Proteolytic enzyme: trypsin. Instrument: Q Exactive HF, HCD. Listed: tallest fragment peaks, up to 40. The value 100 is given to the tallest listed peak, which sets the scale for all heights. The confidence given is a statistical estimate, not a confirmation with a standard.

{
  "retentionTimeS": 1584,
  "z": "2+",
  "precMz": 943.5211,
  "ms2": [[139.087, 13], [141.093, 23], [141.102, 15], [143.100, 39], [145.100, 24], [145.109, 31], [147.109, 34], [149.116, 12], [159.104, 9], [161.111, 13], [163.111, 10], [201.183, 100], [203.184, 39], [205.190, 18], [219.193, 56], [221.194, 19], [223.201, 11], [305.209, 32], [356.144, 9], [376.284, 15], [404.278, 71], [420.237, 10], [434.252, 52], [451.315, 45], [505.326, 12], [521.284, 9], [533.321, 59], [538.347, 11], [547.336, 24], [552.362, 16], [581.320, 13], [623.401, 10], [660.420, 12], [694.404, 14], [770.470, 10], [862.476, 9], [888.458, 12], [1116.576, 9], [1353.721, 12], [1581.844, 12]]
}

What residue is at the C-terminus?
Residue: lysine (K).

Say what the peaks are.
404.278 [b1] | 533.321 [b2] | 451.315 [y1] | 305.209 [tag ion] | 552.362 [y2] | 376.284 [a1] | 888.458 [b5] | 505.326 [a2] | 1353.721 [y9] | 623.401 [y3] | 770.470 [y4] | 356.144 [int EPQ(deam)] | 1116.576 [b7]

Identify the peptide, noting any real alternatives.
(itraq8)-VEPQ(deam)EVEFATK(itraq8) (95%)

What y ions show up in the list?
y1, y2, y3, y4 and y9.

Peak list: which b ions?
b1, b2, b5 and b7.